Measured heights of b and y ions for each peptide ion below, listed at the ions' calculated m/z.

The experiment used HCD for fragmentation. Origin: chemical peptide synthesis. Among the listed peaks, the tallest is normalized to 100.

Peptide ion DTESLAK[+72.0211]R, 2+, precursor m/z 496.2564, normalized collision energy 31
[175.119,66] y1
[217.082,50] b2
[280.182,7] y4++
[323.698,1] y5++
[346.124,8] b3
[375.235,25] y2
[433.157,6] b4
[438.743,3] y7++
[446.272,81] y3
[559.356,40] y4
[646.388,100] y5
[775.431,59] y6

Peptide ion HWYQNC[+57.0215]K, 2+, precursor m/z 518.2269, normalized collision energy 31
[147.113,58] y1
[307.143,22] y2
[308.137,14] b4++
[324.146,100] b2
[421.186,42] y3
[449.697,8] y6++
[487.209,20] b3
[549.245,17] y4
[615.267,22] b4
[712.308,94] y5
[729.310,7] b5
[889.341,3] b6
[898.388,50] y6

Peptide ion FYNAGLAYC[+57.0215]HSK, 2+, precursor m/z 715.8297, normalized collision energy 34
[147.113,25] y1
[234.145,12] y2
[311.139,56] b2
[371.204,49] y3
[425.182,41] b3
[468.224,4] y8++
[496.219,6] b4
[531.234,47] y4
[694.298,49] y5
[765.335,84] y6
[878.419,24] y7
[935.440,100] y8
[1006.477,61] y9
[1120.520,85] y10
[1283.584,10] y11

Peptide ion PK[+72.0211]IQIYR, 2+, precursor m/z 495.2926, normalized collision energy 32
[175.119,62] y1
[290.166,4] y4++
[298.176,73] b2
[338.182,28] y2
[411.260,15] b3
[446.766,9] y6++
[451.266,15] y3
[539.319,9] b4
[579.325,46] y4
[652.403,3] b5
[692.409,100] y5
[815.466,1] b6
[892.525,43] y6

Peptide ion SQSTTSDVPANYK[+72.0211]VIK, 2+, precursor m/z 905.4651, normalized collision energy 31
[147.113,21] y1
[216.098,63] b2
[260.197,5] y2
[303.130,21] b3
[359.265,10] y3
[404.178,7] b4
[559.381,8] y4
[592.257,1] b6
[707.284,11] b7
[722.445,9] y5
[836.488,1] y6
[1004.578,100] y8
[1103.646,12] y9
[1218.673,9] y10
[1305.705,11] y11
[1406.753,5] y12
[1507.800,1] y13
[1594.832,6] y14

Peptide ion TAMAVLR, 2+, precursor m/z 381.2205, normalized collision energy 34
[173.092,27] b2
[175.119,100] y1
[288.203,25] y2
[304.133,2] b3
[387.271,13] y3
[458.309,50] y4
[589.349,59] y5
[660.386,14] y6

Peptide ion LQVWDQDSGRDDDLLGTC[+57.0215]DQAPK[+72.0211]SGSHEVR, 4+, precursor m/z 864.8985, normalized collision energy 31
[175.119,11] y1
[202.119,1] y3++
[242.150,100] b2
[270.648,1] y4++
[274.187,8] y2
[314.164,3] y5++
[341.218,24] b3
[342.675,1] y6++
[356.853,1] y9+++
[386.191,4] y7++
[403.230,4] y3
[486.249,2] y8++
[527.298,3] b4
[534.775,45] y9++
[540.289,3] y4
[567.593,1] y15+++
[570.294,11] y10++
[593.286,1] b10++
[605.288,1] y16+++
[627.321,3] y5
[634.323,2] y11++
[642.325,1] b5
[681.325,1] y18+++
[684.342,9] y6
[691.837,3] y12++
[765.826,2] b13++
[771.374,16] y7
[822.368,5] b14++
[850.886,5] y15++
[858.061,1] y23+++
[878.910,1] b15++
[907.421,5] b16++
[907.429,1] y16++
[957.945,1] b17++
[971.490,3] y8
[977.432,1] y26+++
[1029.464,1] b9
[1068.543,63] y9
[1095.474,1] b19++
[1139.580,11] y10
[1159.503,1] b20++
[1185.565,1] b10
[1243.072,1] y22++
[1243.548,1] b22++
[1267.639,3] y11
[1382.666,2] y12
[1387.122,1] b24++
[1415.619,1] b12
[1530.646,1] b13
[1643.730,1] b14
[1672.248,1] y29++
[1700.766,1] y15
[1756.814,1] b15
[1813.850,1] y16

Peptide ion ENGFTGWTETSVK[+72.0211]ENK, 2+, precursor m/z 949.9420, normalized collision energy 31
[147.113,34] y1
[244.093,20] b2
[261.156,31] y2
[301.114,28] b3
[390.198,8] y3
[549.230,4] b5
[590.314,100] y4
[606.252,1] b6
[647.320,6] y10++
[689.383,18] y5
[776.415,33] y6
[792.331,3] b7
[877.463,40] y7
[1006.505,22] y8
[1107.553,67] y9
[1293.632,22] y10
[1350.654,46] y11
[1451.701,31] y12
[1598.770,2] y13

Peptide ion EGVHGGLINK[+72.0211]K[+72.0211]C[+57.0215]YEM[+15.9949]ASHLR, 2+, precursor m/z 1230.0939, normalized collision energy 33
[175.119,49] y1
[187.071,11] b2
[288.203,23] y2
[423.199,79] b4
[425.262,40] y3
[480.220,44] b5
[512.294,38] y4
[537.242,58] b6
[583.331,34] y5
[639.346,5] b11++
[650.326,100] b7
[730.366,13] y6
[763.410,58] b8
[877.453,26] b9
[1022.472,17] y8
[1077.569,27] b10
[1165.573,4] y19++
[1277.685,21] b11
[1922.946,4] y14
[2036.989,5] y16